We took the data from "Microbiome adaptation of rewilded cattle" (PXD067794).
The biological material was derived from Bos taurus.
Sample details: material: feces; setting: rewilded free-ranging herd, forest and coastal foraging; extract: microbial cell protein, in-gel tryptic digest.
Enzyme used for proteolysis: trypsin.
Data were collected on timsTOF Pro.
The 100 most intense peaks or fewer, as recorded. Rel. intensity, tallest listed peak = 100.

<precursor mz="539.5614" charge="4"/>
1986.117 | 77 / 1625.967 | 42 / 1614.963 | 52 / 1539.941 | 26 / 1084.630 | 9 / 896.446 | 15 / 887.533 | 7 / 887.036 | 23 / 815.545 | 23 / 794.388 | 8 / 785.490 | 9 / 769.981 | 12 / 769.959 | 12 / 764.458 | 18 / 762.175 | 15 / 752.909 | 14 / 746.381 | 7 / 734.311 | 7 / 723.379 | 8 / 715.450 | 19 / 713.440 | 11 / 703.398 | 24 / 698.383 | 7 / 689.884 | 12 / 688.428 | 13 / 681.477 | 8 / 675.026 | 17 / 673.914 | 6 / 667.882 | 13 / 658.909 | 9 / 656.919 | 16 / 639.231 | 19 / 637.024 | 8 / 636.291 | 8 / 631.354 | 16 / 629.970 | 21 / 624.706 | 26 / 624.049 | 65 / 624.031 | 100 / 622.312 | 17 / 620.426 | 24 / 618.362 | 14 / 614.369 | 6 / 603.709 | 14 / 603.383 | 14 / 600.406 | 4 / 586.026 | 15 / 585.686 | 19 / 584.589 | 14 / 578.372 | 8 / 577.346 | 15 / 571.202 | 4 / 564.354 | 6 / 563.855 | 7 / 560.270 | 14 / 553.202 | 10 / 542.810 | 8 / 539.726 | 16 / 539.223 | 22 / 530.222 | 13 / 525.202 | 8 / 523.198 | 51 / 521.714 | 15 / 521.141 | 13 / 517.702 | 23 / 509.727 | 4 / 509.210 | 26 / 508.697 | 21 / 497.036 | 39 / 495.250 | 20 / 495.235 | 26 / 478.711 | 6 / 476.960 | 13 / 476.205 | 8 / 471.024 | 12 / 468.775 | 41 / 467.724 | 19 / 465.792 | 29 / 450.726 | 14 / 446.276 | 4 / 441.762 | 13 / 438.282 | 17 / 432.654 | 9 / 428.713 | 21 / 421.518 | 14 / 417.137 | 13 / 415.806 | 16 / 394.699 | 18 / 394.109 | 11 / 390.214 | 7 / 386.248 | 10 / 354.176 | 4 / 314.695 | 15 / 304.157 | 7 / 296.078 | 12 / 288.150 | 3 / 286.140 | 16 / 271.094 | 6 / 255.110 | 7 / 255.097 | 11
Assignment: GIDPFSLDALAKEGIIALRR (confidence 90%)
Modified residues: none
Explained intensity: 16%
From protein: T-complex protein 1 subunit zeta (CCT6A, Q3MHL7)
Position in protein: 296-315
Fragment annotation:
ion	m/z
y17^3+	624.031
y15	1625.967
y18^4+	497.036
y16^2+	887.036
b3	286.140
y14^2+	769.981
y13^2+	713.440
y10^2+	563.855
y16^2+ iso1	887.533
y10^2+ iso1	564.354